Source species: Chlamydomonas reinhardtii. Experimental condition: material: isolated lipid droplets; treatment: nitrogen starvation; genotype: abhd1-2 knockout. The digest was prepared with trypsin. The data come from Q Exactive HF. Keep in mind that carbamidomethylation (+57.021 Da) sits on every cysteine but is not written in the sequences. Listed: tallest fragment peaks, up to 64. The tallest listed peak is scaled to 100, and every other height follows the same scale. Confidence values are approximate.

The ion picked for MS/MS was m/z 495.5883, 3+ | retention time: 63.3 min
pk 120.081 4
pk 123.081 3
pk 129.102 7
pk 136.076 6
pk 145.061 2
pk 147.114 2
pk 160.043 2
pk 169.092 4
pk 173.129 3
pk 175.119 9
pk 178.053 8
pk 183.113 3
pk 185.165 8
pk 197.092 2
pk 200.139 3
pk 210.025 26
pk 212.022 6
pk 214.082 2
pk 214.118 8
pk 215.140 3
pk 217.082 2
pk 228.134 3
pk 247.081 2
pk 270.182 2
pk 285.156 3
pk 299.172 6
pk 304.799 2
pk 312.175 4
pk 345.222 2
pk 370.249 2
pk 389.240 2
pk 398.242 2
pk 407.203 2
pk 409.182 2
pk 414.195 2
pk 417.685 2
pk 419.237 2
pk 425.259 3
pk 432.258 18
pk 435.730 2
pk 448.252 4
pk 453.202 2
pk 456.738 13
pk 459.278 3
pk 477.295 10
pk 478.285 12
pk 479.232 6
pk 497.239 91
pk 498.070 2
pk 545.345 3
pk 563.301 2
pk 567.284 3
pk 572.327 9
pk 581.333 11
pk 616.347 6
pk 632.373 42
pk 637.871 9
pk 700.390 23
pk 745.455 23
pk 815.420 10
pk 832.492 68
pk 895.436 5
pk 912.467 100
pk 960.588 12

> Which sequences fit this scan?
{"VLSGSEPDQFLHR": "99%"}

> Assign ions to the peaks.
912.467 [y7]; 700.390 [y5]; 456.738 [y7++]; 815.420 [y6]; 572.327 [y4]; 175.119 [y1]; 185.165 [a2]; 895.436 [y7-NH3]; 120.081 [immonium F]; 312.175 [y2]; 425.259 [y3]